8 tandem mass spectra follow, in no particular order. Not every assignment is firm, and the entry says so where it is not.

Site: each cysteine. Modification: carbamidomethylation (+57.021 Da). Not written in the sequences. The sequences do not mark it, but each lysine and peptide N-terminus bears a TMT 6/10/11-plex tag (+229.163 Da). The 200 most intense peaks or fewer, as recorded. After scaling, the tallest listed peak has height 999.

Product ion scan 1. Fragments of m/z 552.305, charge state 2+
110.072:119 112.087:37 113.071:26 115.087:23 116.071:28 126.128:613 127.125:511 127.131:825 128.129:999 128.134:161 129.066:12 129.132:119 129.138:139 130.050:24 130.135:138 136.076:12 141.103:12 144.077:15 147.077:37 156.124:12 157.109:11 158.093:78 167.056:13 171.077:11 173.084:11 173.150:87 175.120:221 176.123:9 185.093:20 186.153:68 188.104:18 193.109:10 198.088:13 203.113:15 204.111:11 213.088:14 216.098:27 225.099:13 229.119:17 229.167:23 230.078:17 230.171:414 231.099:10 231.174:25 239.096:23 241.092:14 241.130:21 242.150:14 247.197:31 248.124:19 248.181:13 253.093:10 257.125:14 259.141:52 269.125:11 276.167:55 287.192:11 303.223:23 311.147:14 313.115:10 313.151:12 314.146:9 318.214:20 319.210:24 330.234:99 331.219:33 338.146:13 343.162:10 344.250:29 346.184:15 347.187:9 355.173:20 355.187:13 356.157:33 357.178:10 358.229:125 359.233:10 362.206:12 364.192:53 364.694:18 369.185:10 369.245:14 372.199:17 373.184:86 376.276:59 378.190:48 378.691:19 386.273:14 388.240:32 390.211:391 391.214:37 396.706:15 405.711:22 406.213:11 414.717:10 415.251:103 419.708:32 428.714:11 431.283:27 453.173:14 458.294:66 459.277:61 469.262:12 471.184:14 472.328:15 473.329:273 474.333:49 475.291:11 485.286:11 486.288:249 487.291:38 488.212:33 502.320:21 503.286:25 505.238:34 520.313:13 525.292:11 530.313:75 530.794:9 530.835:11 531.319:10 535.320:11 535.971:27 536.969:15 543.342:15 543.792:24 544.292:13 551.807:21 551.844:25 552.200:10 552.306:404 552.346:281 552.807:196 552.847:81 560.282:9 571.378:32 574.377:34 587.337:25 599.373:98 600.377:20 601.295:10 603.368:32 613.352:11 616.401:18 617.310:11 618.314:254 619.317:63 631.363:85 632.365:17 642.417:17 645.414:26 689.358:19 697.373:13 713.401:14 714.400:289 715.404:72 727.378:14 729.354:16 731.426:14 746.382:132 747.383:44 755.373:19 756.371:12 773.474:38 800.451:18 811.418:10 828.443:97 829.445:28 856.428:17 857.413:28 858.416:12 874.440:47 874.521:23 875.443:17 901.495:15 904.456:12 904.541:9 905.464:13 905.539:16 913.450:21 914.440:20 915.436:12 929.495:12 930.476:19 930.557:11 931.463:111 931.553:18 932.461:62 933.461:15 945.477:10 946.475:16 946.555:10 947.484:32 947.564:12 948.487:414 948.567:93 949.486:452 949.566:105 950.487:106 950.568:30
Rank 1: QGALN(deam)NTR
ID confidence: 99%
Chemical formula: C42[13C]4H79N14[15N]O16 | Stretches of unproven order: none
Ions assigned:
y1 +R	175.120
y2 +T	276.167
y3 +N	390.211
y4 +N(deam)	505.238
y6 +AL	689.358
y7 +G	746.382
b1 +Q	358.229
b2 +G	415.251
b3 +A	486.288
b4 +L	599.373
b5 +N(deam)	714.400
b6 +N	828.443
b7 +T	929.495
y1-H2O	157.109
y1-NH3	158.093
y2-NH3	259.141
y3-H2O	372.199
y3-NH3	373.184
y4-NH3	488.212
y5-NH3	601.295
y7-NH3	729.354
b3-NH3	469.262
b5-NH3	697.373
b6-NH3	811.418
a1	330.234
a3	458.294
a4	571.378
a6	800.451
a7	901.495
prec-NH3^2	543.792
prec^2	552.306
internal GAL	242.150
internal LN(deam)N	343.162
internal GALN(deam)	357.178
immonium R-NH3	112.087
whole tag	230.171
reporter	126.128
reporter	127.125
reporter	127.131
reporter	128.129
reporter	128.134
reporter	129.132
reporter	129.138
reporter	130.135
y1 13C	176.123
whole tag 13C	231.174
b1 13C	359.233
y3 13C	391.214
b3 13C	487.291
prec-NH3^2 13C	544.292
prec^2 13C	552.807
b4 13C	600.377
b5 13C	715.404
y7 13C	747.383
b6 13C	829.445

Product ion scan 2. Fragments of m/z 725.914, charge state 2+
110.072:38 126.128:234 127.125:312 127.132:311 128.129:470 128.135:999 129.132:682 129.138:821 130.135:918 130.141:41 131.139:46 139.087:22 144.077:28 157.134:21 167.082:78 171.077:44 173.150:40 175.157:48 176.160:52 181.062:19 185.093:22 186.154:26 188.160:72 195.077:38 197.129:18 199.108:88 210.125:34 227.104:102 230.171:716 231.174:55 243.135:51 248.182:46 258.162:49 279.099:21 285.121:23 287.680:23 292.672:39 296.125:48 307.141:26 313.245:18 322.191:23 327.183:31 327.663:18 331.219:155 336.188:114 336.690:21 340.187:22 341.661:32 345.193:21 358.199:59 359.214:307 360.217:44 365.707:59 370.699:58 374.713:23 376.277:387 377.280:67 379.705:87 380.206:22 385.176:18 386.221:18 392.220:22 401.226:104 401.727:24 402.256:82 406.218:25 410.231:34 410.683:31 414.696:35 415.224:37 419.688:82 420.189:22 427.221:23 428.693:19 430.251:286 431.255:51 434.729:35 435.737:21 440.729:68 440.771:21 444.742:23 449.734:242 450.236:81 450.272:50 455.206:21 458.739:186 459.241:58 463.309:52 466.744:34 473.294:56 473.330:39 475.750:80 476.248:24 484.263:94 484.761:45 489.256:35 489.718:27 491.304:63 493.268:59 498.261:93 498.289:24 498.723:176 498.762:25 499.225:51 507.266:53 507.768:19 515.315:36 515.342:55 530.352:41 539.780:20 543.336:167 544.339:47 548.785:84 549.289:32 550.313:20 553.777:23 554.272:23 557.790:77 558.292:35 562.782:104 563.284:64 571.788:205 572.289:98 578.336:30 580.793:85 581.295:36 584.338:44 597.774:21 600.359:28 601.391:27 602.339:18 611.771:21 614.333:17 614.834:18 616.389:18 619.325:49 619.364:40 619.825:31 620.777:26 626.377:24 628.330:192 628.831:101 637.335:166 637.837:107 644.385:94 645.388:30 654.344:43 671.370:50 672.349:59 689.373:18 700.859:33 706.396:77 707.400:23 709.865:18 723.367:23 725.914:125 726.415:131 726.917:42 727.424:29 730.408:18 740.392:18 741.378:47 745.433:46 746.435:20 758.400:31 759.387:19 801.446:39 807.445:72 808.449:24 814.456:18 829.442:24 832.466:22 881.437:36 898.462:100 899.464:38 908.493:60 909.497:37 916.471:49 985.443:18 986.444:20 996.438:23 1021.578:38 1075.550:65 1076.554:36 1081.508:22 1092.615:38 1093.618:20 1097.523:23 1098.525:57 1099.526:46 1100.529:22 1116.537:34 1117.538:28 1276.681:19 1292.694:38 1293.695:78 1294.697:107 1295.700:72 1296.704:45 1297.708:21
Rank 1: EALTCRDK
ID confidence: 90%
Chemical formula: C55[13C]8H109N15[15N]2O19S | Stretches of unproven order: C5-R6
Ions assigned:
y1 +K	376.277
y2 +D	491.304
y4 +CR	807.445
y5 +T	908.493
y6 +L	1021.578
y7 +A	1092.615
b1 +E	359.214
b2 +A	430.251
b3 +L	543.336
b4 +T	644.385
b7 +CRD	1075.550
y2-H2O	473.294
b4-H2O	626.377
a1	331.219
a2	402.256
a3	515.342
a4	616.389
prec^2	725.914
whole tag	230.171
reporter	126.128
reporter	127.125
reporter	127.132
reporter	128.129
reporter	128.135
reporter	129.132
reporter	129.138
reporter	130.135
reporter	130.141
reporter	131.139
whole tag 13C	231.174
b1 13C	360.217
y1 13C	377.280
b2 13C	431.255
b3 13C	544.339
b4 13C	645.388
prec^2 13C	726.415
prec^2 13C2	726.917
prec^2 13C3	727.424
y4 13C	808.449
y5 13C	909.497
b7 13C	1076.554
y7 13C	1093.618

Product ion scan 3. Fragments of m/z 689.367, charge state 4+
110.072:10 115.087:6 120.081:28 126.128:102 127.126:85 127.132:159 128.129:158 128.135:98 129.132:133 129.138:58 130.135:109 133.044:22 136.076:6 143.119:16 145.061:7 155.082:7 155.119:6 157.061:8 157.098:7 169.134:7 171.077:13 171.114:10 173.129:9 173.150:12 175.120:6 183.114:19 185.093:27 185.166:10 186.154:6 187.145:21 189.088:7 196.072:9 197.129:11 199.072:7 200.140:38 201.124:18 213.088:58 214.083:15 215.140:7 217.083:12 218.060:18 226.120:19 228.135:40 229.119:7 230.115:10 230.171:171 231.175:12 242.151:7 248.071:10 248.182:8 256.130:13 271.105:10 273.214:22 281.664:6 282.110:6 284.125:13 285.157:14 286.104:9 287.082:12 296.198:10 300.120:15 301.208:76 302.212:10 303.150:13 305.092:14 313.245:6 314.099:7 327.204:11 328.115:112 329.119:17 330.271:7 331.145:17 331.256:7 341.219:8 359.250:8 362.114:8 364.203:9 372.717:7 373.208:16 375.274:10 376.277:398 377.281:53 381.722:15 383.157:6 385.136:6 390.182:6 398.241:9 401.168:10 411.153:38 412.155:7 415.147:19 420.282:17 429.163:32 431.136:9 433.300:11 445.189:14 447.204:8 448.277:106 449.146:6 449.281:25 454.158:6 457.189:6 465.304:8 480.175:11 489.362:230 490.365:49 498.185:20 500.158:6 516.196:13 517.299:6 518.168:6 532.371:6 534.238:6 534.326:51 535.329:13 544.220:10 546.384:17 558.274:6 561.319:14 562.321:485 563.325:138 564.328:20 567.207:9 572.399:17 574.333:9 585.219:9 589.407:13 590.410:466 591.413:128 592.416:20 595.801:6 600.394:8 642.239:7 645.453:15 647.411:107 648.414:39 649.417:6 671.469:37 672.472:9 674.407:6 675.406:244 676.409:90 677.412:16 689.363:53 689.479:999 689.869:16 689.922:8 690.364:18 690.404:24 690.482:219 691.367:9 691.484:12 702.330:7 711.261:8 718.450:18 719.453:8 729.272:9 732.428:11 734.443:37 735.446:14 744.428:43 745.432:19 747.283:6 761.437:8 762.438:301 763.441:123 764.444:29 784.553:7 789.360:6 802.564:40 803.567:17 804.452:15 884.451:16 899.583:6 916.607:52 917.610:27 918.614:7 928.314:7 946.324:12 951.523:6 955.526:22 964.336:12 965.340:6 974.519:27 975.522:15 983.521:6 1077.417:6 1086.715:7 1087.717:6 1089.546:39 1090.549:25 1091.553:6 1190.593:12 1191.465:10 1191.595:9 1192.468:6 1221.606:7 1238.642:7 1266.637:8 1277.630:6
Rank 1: unknown

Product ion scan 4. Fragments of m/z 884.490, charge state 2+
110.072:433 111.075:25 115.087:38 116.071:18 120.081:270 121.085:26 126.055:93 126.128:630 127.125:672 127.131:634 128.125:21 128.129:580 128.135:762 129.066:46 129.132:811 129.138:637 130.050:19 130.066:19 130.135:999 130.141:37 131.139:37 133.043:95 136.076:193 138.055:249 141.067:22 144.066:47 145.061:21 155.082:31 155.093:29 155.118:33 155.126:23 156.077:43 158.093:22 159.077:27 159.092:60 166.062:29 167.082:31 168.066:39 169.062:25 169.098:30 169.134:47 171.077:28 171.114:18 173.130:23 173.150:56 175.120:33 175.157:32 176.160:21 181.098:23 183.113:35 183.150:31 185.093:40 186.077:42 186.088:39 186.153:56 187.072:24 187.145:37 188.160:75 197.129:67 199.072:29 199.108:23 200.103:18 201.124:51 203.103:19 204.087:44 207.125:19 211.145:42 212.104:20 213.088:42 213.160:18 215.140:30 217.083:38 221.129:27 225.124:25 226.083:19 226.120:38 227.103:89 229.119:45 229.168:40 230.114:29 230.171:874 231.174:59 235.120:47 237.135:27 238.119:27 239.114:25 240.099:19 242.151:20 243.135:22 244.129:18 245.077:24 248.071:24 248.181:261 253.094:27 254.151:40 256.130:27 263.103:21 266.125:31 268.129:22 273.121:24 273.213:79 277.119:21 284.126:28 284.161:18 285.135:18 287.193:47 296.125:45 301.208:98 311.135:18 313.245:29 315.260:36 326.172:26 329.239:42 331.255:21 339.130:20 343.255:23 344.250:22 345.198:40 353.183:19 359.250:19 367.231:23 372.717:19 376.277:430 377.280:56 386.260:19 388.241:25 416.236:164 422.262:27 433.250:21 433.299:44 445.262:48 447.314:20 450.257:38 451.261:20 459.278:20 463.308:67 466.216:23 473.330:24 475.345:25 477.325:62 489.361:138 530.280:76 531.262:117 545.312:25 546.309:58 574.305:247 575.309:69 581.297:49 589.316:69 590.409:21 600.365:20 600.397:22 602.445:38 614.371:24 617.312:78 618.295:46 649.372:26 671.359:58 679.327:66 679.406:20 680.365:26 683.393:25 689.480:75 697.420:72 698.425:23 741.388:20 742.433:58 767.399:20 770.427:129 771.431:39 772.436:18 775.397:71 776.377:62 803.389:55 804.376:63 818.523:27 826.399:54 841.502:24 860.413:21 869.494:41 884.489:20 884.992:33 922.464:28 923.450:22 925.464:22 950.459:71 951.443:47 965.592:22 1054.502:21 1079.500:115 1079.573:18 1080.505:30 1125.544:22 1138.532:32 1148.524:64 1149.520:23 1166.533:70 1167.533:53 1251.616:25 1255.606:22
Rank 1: AN(deam)NSWFQ(deam)SILK
ID confidence: 70%
Competing matches: AN(deam)N(deam)SWFQSILK 30%
Ions assigned for the first candidate:
y1 +K	376.277
y2 +L	489.361
y3 +I	602.445
y4 +S	689.480
y5 +Q(deam)	818.523
y6 +F	965.592
b1 +A	301.208
b2 +N(deam)	416.236
b3 +N	530.280
b4 +S	617.312
b5 +W	803.389
b6 +F	950.459
b7 +Q(deam)	1079.500
b8 +S	1166.533
y1-NH3	359.250
b8-H2O	1148.524
a1	273.213
a2	388.241
a4	589.316
a5	775.397
a6	922.464
a8	1138.532
prec^2	884.489
immonium F	120.081
immonium W	159.092
whole tag	230.171
reporter	126.128
reporter	127.125
reporter	127.131
reporter	128.125
reporter	128.129
reporter	128.135
reporter	129.132
reporter	129.138
reporter	130.135
reporter	130.141
reporter	131.139
immonium F 13C	121.085
whole tag 13C	231.174
y1 13C	377.280
prec^2 13C	884.992
b7 13C	1080.505
b8-H2O 13C	1149.520
b8 13C	1167.533

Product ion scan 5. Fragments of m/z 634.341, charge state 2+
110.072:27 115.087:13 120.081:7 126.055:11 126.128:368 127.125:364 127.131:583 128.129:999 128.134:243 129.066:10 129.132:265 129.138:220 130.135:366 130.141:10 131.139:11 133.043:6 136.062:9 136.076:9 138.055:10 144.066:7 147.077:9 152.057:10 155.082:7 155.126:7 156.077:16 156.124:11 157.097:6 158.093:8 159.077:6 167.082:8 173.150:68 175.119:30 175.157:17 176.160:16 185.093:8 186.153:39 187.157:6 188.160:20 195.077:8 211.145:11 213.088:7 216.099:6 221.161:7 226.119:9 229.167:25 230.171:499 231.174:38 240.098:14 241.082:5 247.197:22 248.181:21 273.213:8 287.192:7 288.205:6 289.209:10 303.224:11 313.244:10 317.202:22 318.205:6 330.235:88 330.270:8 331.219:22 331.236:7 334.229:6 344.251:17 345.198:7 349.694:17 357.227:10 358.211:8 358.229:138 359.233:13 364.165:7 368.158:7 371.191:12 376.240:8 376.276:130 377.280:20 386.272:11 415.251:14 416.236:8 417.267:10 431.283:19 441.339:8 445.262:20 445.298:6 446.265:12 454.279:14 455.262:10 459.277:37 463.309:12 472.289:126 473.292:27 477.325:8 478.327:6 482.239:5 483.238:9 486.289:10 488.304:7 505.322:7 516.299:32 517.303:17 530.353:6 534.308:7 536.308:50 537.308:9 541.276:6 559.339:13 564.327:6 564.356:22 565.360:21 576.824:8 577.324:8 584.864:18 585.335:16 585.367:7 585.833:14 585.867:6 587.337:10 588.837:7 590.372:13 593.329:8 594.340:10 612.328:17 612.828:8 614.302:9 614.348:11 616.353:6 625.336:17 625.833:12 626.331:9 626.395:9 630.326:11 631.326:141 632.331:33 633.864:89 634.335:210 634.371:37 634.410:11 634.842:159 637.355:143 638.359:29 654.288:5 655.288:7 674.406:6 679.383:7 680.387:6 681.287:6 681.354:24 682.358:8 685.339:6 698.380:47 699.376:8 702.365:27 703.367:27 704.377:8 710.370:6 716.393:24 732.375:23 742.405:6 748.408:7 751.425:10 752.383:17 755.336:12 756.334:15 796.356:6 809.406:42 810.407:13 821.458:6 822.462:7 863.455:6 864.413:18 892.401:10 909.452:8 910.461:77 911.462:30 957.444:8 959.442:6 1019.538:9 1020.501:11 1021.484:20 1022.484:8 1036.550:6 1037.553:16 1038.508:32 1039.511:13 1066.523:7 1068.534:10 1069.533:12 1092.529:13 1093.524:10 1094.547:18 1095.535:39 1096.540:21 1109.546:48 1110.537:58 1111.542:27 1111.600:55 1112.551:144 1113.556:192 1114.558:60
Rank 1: QTGN(deam)TCK
ID confidence: 99%
Chemical formula: C46[13C]8H92N12[15N]2O18S | Stretches of unproven order: none
Ions assigned:
y1 +K	376.276
y2 +C	536.308
y3 +T	637.355
y4 +N(deam)	752.383
y5 +G	809.406
b1 +Q	358.229
b2 +T	459.277
b3 +G	516.299
b4 +N(deam)	631.326
b5 +T	732.375
b6 +C	892.401
b4-NH3	614.302
a1	330.235
a2	431.283
a3	488.304
a5	704.377
a6	864.413
prec-H2O^2	625.336
prec^2	634.335
immonium C(cam)	133.043
whole tag	230.171
reporter	126.128
reporter	127.125
reporter	127.131
reporter	128.129
reporter	128.134
reporter	129.132
reporter	129.138
reporter	130.135
reporter	130.141
reporter	131.139
whole tag 13C	231.174
a1 13C	331.236
b1 13C	359.233
y1 13C	377.280
b3 13C	517.303
y2 13C	537.308
prec-H2O^2 13C	625.833
prec-H2O^2 13C2	626.331
b4 13C	632.331
prec^2 13C	634.842
y3 13C	638.359
y5 13C	810.407

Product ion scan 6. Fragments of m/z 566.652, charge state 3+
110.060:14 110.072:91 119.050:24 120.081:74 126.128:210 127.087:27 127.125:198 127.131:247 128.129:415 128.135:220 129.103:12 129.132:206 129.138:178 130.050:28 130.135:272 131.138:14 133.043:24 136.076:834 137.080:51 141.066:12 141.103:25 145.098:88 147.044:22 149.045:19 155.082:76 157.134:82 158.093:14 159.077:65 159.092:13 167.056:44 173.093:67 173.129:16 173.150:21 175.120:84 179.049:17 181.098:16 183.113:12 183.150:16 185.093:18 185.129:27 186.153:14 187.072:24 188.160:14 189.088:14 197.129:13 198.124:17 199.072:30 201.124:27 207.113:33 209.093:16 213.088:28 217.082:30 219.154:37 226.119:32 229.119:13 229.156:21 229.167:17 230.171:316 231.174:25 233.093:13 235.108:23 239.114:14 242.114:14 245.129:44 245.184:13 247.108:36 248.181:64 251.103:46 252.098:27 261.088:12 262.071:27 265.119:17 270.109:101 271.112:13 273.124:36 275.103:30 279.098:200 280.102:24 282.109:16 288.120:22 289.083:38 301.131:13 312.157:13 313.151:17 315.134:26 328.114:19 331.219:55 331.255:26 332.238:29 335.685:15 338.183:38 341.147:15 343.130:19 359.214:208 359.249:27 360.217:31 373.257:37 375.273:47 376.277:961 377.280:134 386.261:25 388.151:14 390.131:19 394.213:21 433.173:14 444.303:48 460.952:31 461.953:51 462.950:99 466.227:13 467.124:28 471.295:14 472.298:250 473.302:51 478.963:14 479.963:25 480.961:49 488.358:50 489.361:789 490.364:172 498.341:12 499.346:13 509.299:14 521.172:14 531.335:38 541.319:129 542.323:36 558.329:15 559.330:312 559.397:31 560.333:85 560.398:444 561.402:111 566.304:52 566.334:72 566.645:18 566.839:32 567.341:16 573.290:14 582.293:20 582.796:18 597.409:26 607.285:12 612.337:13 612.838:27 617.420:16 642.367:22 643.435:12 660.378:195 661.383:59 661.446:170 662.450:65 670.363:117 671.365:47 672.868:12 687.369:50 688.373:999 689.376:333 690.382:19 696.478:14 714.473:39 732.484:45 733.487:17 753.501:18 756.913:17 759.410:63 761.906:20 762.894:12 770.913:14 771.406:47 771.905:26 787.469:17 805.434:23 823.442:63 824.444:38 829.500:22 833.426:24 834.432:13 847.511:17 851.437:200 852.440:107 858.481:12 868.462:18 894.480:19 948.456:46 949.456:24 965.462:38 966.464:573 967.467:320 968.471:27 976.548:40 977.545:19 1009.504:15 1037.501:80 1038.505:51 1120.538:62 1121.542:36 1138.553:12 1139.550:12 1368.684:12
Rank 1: ELSEYN(deam)ATAIK
ID confidence: 99%
Chemical formula: C70[13C]8H126N14[15N]2O25 | Stretches of unproven order: none
Ions assigned:
y1 +K	376.277
y2 +I	489.361
y2^2	245.184
y3 +A	560.398
y4 +T	661.446
y5 +A	732.484
y6 +N(deam)	847.511
b1 +E	359.214
b2 +L	472.298
b3 +S	559.330
b4 +E	688.373
b5 +Y	851.437
b6 +N(deam)	966.464
b7 +A	1037.501
b8 +T	1138.553
y1-NH3	359.249
y4-H2O	643.435
y5-H2O	714.473
y6-H2O	829.500
b3-H2O	541.319
b5-H2O	833.426
b6-H2O	948.456
b8-H2O	1120.538
a2	444.303
a3	531.335
a4	660.378
a5	823.442
a7	1009.504
prec^3	566.645
internal AT-CO	145.098
internal AT-H2O	155.082
internal AI-CO	157.134
internal N(deam)A-CO	159.077
internal AT	173.093
internal LS-CO	173.129
internal LS-H2O	183.113
internal AI	185.129
internal N(deam)A	187.072
internal SE-CO	189.088
internal SE-H2O	199.072
internal LS	201.124
internal SE	217.082
internal YN(deam)-CO	251.103
internal N(deam)AT-H2O	270.109
internal YN(deam)	279.098
internal N(deam)AT	288.120
immonium Y	136.076
whole tag	230.171
reporter	126.128
reporter	127.125
reporter	127.131
reporter	128.129
reporter	128.135
reporter	129.132
reporter	129.138
reporter	130.135
reporter	131.138
immonium Y 13C	137.080
whole tag 13C	231.174
internal N(deam)AT-H2O 13C	271.112
internal YN(deam) 13C	280.102
b1 13C	360.217
y1 13C	377.280
b2 13C	473.302
y2 13C	490.364
b3-H2O 13C	542.323
b3 13C	560.333
y3 13C	561.402
a4 13C	661.383
y4 13C	662.450
b4 13C	689.376
b4 13C2	690.382
y5 13C	733.487
a5 13C	824.444
b5-H2O 13C	834.432
b5 13C	852.440
b6-H2O 13C	949.456
b6 13C	967.467
b6 13C2	968.471
b7 13C	1038.505
b8-H2O 13C	1121.542
b8 13C	1139.550

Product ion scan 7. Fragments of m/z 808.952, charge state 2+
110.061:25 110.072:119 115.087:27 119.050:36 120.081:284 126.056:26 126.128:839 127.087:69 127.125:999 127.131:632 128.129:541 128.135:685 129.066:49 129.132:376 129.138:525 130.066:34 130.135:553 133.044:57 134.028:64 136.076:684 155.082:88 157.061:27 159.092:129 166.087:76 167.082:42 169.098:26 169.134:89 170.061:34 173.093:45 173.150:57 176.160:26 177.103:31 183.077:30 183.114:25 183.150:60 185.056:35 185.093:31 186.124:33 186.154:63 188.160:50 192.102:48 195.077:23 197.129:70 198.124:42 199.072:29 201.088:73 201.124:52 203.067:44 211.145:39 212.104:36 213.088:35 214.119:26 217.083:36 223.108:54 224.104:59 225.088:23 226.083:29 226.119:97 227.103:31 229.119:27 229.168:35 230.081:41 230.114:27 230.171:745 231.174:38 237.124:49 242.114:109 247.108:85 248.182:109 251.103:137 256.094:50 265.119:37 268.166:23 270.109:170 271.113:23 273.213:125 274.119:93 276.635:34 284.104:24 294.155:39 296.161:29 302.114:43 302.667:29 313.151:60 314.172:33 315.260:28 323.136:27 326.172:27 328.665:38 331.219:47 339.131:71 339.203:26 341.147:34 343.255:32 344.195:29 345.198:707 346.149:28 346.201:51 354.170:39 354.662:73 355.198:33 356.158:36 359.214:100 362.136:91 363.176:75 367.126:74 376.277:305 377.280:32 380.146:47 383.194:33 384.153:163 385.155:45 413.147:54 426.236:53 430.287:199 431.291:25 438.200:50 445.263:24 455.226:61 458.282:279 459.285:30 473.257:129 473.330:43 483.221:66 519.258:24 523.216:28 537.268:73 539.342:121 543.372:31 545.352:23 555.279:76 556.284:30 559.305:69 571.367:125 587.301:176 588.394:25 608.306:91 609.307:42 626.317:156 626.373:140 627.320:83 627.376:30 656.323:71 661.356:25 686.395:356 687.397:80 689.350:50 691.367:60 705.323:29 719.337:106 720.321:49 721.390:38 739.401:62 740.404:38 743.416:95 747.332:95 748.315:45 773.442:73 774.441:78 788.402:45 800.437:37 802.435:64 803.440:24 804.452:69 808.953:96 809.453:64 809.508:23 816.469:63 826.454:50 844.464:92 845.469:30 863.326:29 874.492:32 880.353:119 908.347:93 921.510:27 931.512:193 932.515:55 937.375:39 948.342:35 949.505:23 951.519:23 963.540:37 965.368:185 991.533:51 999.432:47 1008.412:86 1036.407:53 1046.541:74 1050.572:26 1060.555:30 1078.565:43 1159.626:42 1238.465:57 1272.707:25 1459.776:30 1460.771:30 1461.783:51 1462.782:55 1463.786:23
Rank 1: DILN(deam)GTFSYK
ID confidence: 99%
Chemical formula: C69[13C]8H119N13[15N]2O22 | Stretches of unproven order: none
Ions assigned:
y1 +K	376.277
y2 +Y	539.342
y3 +S	626.373
y4 +F	773.442
y5 +T	874.492
y6 +G	931.512
y7 +N(deam)	1046.541
y8 +L	1159.626
y9 +I	1272.707
b1 +D	345.198
b2 +I	458.282
b3 +L	571.367
b4 +N(deam)	686.395
b5 +G	743.416
b6 +T	844.464
b7 +F	991.533
b8 +S	1078.565
b6-H2O	826.454
b8-H2O	1060.555
a2	430.287
a3	543.372
a6	816.469
a7	963.540
a8	1050.572
prec-NH3^2	800.437
prec^2	808.953
immonium F	120.081
immonium Y	136.076
whole tag	230.171
reporter	126.128
reporter	127.125
reporter	127.131
reporter	128.129
reporter	128.135
reporter	129.132
reporter	129.138
reporter	130.135
whole tag 13C	231.174
b1 13C	346.201
y1 13C	377.280
a2 13C	431.291
b2 13C	459.285
y3 13C	627.376
b4 13C	687.397
prec^2 13C	809.453
b6 13C	845.469
y6 13C	932.515

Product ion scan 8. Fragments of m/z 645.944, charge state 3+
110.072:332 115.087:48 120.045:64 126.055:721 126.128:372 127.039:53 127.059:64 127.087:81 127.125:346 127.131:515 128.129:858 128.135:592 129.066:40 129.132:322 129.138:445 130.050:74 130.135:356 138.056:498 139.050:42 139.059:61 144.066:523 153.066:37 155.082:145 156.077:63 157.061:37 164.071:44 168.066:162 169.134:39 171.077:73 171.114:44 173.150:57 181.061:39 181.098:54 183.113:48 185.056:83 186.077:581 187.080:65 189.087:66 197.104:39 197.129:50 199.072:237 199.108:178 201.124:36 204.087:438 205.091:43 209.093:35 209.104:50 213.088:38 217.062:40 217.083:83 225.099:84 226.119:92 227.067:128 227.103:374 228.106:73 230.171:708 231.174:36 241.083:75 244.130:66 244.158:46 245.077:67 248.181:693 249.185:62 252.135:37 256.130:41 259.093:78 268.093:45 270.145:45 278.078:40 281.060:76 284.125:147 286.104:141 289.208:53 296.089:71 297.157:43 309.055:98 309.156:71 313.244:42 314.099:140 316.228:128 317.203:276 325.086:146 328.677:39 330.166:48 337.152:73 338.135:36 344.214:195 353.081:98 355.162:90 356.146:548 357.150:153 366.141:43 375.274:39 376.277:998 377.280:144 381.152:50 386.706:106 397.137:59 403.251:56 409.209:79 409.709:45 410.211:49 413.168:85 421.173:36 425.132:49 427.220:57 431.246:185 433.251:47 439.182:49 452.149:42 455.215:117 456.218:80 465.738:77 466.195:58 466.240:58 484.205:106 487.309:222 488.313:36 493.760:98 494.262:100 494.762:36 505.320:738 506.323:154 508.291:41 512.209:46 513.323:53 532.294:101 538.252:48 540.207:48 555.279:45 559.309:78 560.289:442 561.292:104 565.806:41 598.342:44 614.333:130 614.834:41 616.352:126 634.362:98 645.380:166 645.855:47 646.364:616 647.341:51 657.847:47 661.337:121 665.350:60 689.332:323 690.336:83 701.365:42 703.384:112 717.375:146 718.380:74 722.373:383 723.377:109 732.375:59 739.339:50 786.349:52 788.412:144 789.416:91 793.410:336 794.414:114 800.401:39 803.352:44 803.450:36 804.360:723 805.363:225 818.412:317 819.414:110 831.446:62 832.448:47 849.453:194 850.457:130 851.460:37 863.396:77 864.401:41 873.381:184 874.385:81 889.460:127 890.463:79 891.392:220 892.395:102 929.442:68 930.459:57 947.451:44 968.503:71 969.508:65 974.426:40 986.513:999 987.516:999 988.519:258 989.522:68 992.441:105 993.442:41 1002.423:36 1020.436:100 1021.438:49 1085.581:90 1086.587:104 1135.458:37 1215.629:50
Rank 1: NSQ(deam)EDSEDS(ph)EEK
ID confidence: 99%
Chemical formula: C68[13C]8H121N16[15N]2O38P | Stretches of unproven order: none
Ions assigned:
y1 +K	376.277
y2 +E	505.320
y3 +E	634.362
b1 +N	344.214
b2 +S	431.246
b3 +Q(deam)	560.289
b4 +E	689.332
b5 +D	804.360
b6 +S	891.392
b7 +E	1020.436
b8 +D	1135.458
y2-H2O	487.309
y2-H2O^2	244.158
y3-H2O	616.352
y4-H3PO4	703.384
y5-H3PO4	818.412
y6-H3PO4	947.451
b5-H2O	786.349
b6-H2O	873.381
b7-H2O	1002.423
a2	403.251
a3	532.294
a4	661.337
a6	863.396
a7	992.441
whole tag	230.171
reporter	126.128
reporter	127.125
reporter	127.131
reporter	128.129
reporter	128.135
reporter	129.132
reporter	129.138
reporter	130.135
whole tag 13C	231.174
y1 13C	377.280
y2-H2O 13C	488.313
y2 13C	506.323
b3 13C	561.292
b4 13C	690.336
b5 13C	805.363
y5-H3PO4 13C	819.414
a6 13C	864.401
b6-H2O 13C	874.385
b6 13C	892.395
a7 13C	993.442
b7 13C	1021.438

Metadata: Species: Mus musculus.